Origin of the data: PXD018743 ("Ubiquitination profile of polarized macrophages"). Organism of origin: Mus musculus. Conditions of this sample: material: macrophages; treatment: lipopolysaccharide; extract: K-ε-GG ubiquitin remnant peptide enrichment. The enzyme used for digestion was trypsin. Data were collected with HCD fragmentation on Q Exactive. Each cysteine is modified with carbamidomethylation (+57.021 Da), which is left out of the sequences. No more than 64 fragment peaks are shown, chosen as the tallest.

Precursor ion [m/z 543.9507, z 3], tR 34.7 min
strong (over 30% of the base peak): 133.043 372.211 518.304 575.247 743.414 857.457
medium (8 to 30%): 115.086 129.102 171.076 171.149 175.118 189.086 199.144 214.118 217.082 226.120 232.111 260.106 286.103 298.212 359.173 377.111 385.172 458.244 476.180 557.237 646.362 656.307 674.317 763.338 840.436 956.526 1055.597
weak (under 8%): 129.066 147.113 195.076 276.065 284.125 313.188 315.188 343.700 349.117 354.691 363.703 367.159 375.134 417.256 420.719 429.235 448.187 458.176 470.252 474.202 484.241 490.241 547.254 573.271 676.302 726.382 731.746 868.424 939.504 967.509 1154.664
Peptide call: TDCVVVVNPQTK(+114.04)R
Confidence in the match: almost certain, 99%
Elemental formula: C67H116N22O23S
Calculated mass: 1628.8304 Da
Precursor mass error: -0.1 ppm
Bonds covered: 11 of 12
Protein match: Heterogeneous nuclear ribonucleoprotein A0 (Hnrnpa0, Q9CX86)
Organism: Mus musculus
Ions assigned: 133.043 immonium C(cam), 171.149 int. VV-CO, 175.118 y(1), 189.086 a(2), 199.144 int. VV, 214.118 int. VN, 217.082 b(2), 226.120 int. PQ, 232.111 int. CV-CO, 260.106 int. CV, 276.065 int. DC, 298.212 int. VVV, 313.188 int. VVN, 349.117 a(3), 359.173 int. CVV, 372.211 y(5)^2+, 375.134 int. DCV, 377.111 b(3), 417.256 y(2), 420.719 y(6)-NH3^2+, 429.235 y(6)^2+, 448.187 a(4), 458.244 int. CVVV, 470.252 y(7)-NH3^2+, 474.202 int. DCVV, 476.180 b(4), 518.304 y(3), 547.254 a(5), 557.237 b(5)-H2O, 575.247 b(5), 646.362 y(4), 656.307 b(6)-H2O, 674.317 b(6), 726.382 y(5)-NH3, 743.414 y(5), 840.436 y(6)-NH3, 857.457 y(6), 939.504 y(7)-NH3, 956.526 y(7), 1055.597 y(8), 1154.664 y(9)